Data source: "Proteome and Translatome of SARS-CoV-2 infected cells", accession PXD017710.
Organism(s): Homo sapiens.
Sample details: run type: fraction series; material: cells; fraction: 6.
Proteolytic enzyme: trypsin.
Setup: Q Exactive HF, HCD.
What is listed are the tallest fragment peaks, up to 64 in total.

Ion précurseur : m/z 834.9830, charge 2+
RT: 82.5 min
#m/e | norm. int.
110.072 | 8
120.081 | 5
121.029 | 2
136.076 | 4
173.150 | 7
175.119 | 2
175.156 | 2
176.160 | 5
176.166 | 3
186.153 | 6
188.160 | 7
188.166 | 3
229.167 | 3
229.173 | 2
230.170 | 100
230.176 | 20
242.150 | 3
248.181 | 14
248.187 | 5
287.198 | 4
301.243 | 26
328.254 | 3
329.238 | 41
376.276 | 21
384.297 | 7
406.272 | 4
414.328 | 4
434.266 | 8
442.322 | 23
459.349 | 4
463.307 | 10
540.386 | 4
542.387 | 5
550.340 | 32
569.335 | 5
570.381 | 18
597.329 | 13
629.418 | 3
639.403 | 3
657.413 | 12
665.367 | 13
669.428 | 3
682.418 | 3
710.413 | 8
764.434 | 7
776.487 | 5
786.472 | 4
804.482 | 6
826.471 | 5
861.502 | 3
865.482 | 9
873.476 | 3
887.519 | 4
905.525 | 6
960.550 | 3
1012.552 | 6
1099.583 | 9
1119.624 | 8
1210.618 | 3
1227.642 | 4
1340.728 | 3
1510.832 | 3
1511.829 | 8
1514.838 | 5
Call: [TMT6plex]-VLQSFTVDSSK[TMT6plex] (very strong)
Elemental formula: C69[13C]8H127N15[15N]2O23 | Error: +0.9 ppm | Explained intensity: 68% | Bonds covered: 10 of 10 | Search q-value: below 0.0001 | Protein: Filamin-B (FLNB, O75369) | Position in protein: 1439-1449
Peak assignments: y_1 +K[TMT6plex] (376.276); y_2 +S (463.307); y_3 +S (550.340); y_4 +D (665.367); y_5 +V (764.434); y_6 +T (865.482); y_7 +F (1012.552); y_8 +S (1099.583); y_9 +Q (1227.642); y_10 +L (1340.728); b_1 +[TMT6plex]-V (329.238); b_2 +L (442.322); b_3 +Q (570.381); b_4 +S (657.413); b_5 +F (804.482); b_6 +T (905.525); b_8 +VD (1119.624); y_9-NH3 (1210.618); b_4-H2O (639.403); b_5-H2O (786.472); b_6-H2O (887.519); a_1 (301.243); a_2 (414.328); a_3 (542.387); a_4 (629.418); a_5 (776.487); p-NH3^2 (826.471); int LQ (242.150); immonium F (120.081); whole tag (230.170)